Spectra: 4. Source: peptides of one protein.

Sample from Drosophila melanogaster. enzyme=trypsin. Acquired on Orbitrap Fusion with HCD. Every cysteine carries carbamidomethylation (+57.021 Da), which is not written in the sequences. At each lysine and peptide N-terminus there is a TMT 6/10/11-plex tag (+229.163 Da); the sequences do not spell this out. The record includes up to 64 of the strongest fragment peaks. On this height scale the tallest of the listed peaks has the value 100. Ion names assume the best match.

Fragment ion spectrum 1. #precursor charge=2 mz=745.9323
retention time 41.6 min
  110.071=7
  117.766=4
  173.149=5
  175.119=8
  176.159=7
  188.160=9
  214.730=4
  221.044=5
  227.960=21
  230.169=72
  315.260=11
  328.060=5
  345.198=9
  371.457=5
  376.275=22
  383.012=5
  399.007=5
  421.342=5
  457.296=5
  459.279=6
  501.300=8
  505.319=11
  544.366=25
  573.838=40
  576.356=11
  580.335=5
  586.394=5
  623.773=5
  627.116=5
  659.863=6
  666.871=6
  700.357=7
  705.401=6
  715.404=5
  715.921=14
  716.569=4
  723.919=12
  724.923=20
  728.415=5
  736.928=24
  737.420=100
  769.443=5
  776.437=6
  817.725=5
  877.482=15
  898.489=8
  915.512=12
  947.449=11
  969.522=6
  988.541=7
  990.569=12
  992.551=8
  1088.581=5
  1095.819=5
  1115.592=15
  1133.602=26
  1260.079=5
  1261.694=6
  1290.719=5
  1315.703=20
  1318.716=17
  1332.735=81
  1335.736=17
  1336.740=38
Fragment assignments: 737.420 is parent-NH3 2+ | 230.169 is intact tag | 573.838 is y8 2+ | 736.928 is parent-H2O 2+ | 376.275 is y1 | 877.482 is y6 | 1115.592 is b8 | 915.512 is b6 | 990.569 is y7 | 576.356 is y3 | 505.319 is y2 | 345.198 is b1 | 501.300 is b2 | 898.489 is b6-NH3 | 969.522 is b7-NH3 | 776.437 is y5 | 705.401 is y4 | 769.443 is b5-NH3 | 586.394 is a3
Peptide matches: {"DRLTAEAEK": "firm"}

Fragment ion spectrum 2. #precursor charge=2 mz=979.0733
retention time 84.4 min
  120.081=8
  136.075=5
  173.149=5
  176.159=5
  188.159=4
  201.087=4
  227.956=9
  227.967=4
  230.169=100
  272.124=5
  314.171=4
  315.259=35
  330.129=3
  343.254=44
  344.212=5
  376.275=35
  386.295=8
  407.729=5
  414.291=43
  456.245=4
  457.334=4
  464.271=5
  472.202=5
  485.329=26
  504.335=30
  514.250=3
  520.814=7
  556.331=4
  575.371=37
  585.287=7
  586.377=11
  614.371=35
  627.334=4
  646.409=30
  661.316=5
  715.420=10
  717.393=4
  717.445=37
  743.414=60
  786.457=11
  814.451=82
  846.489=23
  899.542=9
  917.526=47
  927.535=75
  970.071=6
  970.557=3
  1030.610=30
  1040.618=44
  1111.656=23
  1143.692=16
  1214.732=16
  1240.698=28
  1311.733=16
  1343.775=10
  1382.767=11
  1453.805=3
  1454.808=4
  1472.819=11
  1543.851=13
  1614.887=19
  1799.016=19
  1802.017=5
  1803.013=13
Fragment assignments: 230.169 is intact tag | 814.451 is b6 | 927.535 is b7 | 743.414 is b5 | 917.526 is y7 | 1040.618 is b8 | 343.254 is b1 | 414.291 is b2 | 575.371 is y3 | 717.445 is y5 | 376.275 is y1 | 315.259 is a1 | 614.371 is b4 | 504.335 is y2 | 646.409 is y4 | 1030.610 is y8 | 1240.698 is b10 | 485.329 is b3 | 1111.656 is b9 | 846.489 is y6 | 1614.887 is y14 | 1214.732 is y10 | 1143.692 is y9 | 1311.733 is b11 | 1543.851 is y13 | 1382.767 is b12 | 786.457 is a6 | 586.377 is a4 | 1472.819 is y12 | 1343.775 is y11 | 715.420 is a5 | 899.542 is a7 | 386.295 is a2 | 970.071 is parent-H2O 2+ | 272.124 is internal-AAE | 201.087 is internal-AE | 457.334 is a3 | 314.171 is internal-EAL | 1454.808 is y12-H2O | 970.557 is parent-NH3 2+ | 330.129 is internal-AEE | 1453.805 is b13
Peptide matches: {"IAAEEALLAEAAAQK": "firm"}

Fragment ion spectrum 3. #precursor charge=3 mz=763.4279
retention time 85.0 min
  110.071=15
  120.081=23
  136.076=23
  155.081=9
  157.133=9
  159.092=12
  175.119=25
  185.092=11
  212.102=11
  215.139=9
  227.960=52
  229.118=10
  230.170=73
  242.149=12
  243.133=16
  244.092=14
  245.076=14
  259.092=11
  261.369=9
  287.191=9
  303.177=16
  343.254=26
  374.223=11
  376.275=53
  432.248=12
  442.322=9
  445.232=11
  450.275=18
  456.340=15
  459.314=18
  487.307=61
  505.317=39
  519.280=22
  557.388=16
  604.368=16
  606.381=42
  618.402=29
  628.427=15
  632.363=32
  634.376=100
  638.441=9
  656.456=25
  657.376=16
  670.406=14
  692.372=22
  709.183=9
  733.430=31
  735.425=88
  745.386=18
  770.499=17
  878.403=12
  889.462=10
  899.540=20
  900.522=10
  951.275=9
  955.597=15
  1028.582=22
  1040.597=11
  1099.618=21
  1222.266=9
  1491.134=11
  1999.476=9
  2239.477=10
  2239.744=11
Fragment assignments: 230.170 is intact tag | 487.307 is y2-H2O | 376.275 is y1 | 505.317 is y2 | 733.430 is y4 | 618.402 is y3 | 343.254 is b1 | 656.456 is b4 | 1028.582 is b7 | 1099.618 is b8 | 899.540 is b6 | 770.499 is b5 | 557.388 is b3 | 456.340 is b2 | 638.441 is b4-H2O
Peptide matches: {"LLTVNEEALDEVDLEK": "firm"}

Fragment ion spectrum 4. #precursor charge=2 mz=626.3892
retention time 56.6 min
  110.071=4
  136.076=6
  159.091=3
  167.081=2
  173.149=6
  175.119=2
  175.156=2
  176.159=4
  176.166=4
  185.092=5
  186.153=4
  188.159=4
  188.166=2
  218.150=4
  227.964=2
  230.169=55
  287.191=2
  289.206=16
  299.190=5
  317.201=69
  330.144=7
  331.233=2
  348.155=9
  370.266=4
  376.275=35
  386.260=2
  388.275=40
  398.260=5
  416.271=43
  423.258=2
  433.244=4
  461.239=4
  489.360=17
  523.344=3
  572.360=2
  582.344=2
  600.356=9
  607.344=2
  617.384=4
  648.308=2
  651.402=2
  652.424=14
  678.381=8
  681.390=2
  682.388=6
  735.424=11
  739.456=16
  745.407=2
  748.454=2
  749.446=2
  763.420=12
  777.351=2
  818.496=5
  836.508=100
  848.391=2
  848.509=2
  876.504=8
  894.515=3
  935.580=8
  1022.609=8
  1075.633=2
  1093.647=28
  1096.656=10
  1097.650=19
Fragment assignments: 836.508 is y5 | 317.201 is b1 | 230.169 is intact tag | 416.271 is b2 | 388.275 is a2 | 376.275 is y1 | 489.360 is y2 | 289.206 is a1 | 739.456 is y4 | 652.424 is y3 | 763.420 is b5 | 735.424 is a5 | 348.155 is internal-PSY | 600.356 is b4 | 876.504 is b6 | 935.580 is y6 | 330.144 is internal-PSY-H2O | 136.076 is Imm-Y | 185.092 is internal-PS | 398.260 is b2-H2O | 818.496 is y5-H2O | 617.384 is parent-H2O 2+ | 461.239 is internal-PSYL | 572.360 is a4 | 848.509 is a6 | 167.081 is internal-PS-H2O | 582.344 is b4-H2O | 745.407 is b5-H2O
Peptide matches: {"SVPSYLK": "firm"}

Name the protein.
Uncharacterized protein CG45076 (CG45076, C0HK92).

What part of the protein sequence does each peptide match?
SVPSYLK (171-177), LLTVNEEALDEVDLEK (317-332), DRLTAEAEK (354-362), IAAEEALLAEAAAQK (378-392).

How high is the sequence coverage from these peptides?
8% coverage, from 47 of 619 residues.